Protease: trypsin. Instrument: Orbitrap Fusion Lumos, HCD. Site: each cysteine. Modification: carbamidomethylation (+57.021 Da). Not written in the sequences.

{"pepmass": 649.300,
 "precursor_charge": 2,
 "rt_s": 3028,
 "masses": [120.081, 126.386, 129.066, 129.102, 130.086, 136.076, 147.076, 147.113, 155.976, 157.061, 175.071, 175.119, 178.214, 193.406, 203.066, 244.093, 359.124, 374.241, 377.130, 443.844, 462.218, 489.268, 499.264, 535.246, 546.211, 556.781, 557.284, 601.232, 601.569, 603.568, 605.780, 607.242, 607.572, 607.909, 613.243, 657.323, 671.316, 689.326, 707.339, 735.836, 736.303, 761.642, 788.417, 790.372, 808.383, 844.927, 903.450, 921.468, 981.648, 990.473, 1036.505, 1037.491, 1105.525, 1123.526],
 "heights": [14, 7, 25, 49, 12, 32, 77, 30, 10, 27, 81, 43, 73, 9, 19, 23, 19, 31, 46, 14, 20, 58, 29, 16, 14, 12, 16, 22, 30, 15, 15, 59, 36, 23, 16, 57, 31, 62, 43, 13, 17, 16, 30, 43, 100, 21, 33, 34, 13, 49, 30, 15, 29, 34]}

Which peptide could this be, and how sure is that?
SSSDLTW[+31.9898]DNLK, strong, 90%

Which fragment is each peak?
y6 808.383 | b2 175.071 | a2 147.076 | y5-H2O 689.326 | y4 489.268 | y1-H2O 129.102 | b4 377.130 | y6-H2O 790.372 | y5 707.339 | y7 921.468 | y9 1123.526 | y7-H2O 903.450 | y3 374.241 | y1 147.113 | y9-H2O 1105.525 | b2-H2O 157.061 | b3-H2O 244.093 | internal-SD 203.066 | y10²⁺ 605.780 | y1-NH3 130.086

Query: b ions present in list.
b2 and b4.

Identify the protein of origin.
Serotransferrin (TF, F7DHR8), residues 454 to 464 (other genes whose proteins hold it: 1).

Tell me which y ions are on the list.
y1, y3, y4, y5, y6, y7, y9 and y10.